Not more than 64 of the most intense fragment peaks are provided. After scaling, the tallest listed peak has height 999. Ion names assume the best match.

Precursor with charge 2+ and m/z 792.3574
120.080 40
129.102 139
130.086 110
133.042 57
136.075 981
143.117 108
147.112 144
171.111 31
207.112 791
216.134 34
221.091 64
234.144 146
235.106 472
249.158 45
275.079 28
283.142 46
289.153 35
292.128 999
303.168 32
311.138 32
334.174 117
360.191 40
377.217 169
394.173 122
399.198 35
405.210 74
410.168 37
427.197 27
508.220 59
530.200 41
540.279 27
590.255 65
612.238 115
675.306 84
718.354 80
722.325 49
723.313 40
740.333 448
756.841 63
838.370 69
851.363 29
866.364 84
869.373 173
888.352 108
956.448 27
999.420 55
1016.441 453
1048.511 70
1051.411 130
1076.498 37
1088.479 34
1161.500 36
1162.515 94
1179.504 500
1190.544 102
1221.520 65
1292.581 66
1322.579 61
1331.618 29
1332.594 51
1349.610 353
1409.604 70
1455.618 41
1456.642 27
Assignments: y1+ (147.112), y2+ (234.144), y3+ (394.173), y4+ (508.220), y6+ (718.354), y7+ (869.373), y8+ (1016.441), y9+ (1179.504), y9++ (590.255), y10+ (1292.581), y11+ (1349.610), y11++ (675.306), y12++ (756.841), b2+ (235.106), b3+ (292.128), b4+ (405.210), b7+ (866.364), b9+ (1076.498), b10+ (1190.544), y1-H2O+ (129.102), y1-NH3+ (130.086), y2-H2O+ (216.134), y7-H2O+ (851.363), y8-NH3+ (999.420), y9-H2O+ (1161.500), y11-NH3+ (1332.594), a2+ (207.112), a4+ (377.217), a7+ (838.370), a9+ (1048.511), GL-CO internal (143.117), GL internal (171.111), YG internal (221.091), NC[Carbamidomethyl] internal (275.079), YF-CO internal (283.142), YF internal (311.138), YGL internal (334.174), F immonium (120.080), C(cam) immonium (133.042), Y immonium (136.075)
Peptide: AYGLYFEPLNC[Carbamidomethyl]SK with a sodium ion in place of a proton (+21.982 Da); the site is not settled
Assignment confidence: very likely, 90%
Source protein: Peroxiredoxin (bcp2, A0A0K2GIB3) | Species: Nitrospira moscoviensis

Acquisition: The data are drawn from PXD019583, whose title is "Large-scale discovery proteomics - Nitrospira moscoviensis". This sample is of Nitrospira moscoviensis origin. Conditions of this sample: run type: fraction series; strain: M-1; genome: NZ_CP011801.1; material: cells; medium: NOB mineral salts medium with nitrite; setting: membrane bioreactor, steady state; extract: soluble protein fraction, high pH reversed-phase fractionated; fraction: high pH fraction 5. The sample was digested using trypsin. These spectra were measured on Q Exactive.